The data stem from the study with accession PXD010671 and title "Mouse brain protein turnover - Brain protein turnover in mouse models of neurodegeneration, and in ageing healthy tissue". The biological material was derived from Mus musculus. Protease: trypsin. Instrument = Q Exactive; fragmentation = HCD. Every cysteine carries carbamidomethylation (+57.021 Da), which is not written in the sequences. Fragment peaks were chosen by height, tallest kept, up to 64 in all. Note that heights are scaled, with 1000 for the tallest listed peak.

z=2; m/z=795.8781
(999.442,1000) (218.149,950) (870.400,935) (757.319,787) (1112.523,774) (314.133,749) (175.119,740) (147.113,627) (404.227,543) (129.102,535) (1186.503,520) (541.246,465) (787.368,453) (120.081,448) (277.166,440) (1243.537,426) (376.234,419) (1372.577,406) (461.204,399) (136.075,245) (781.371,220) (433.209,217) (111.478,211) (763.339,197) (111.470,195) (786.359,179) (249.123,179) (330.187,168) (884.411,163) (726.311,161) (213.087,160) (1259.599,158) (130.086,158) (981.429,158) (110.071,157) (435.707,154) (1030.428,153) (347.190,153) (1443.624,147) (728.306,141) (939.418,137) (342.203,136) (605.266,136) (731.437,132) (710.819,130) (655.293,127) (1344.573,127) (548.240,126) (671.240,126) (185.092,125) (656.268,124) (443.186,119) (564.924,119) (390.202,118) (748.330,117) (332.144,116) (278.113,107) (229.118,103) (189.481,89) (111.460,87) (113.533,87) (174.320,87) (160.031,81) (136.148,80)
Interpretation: ETTFLEITDNHDR
Certainty: 0.99
Alternatives: -
Chemical formula: C67H103N19O26
Error: +6.0 ppm
Backbone bonds with an ion: 8 of 12
Protein match: BTB/POZ domain-containing protein KCTD4 (Kctd4, Q9D7X1)
Residues: 139-151
Protein's organism: Mus musculus
Stretches of unproven order: E1-T3, N10-D12
Annotation: 175.119 is y1; 541.246 is y4; 656.268 is y5; 757.319 is y6; 870.400 is y7; 435.707 is y7 2+; 999.442 is y8; 1112.523 is y9; 1259.599 is y10; 332.144 is b3; 981.429 is y8-H2O; 213.087 is b2-H2O; 314.133 is b3-H2O; 461.204 is b4-H2O; 787.368 is parent-NH3 2+; 249.123 is internal TF; 390.202 is internal FLE; 110.071 is Imm-H; 120.081 is Imm-F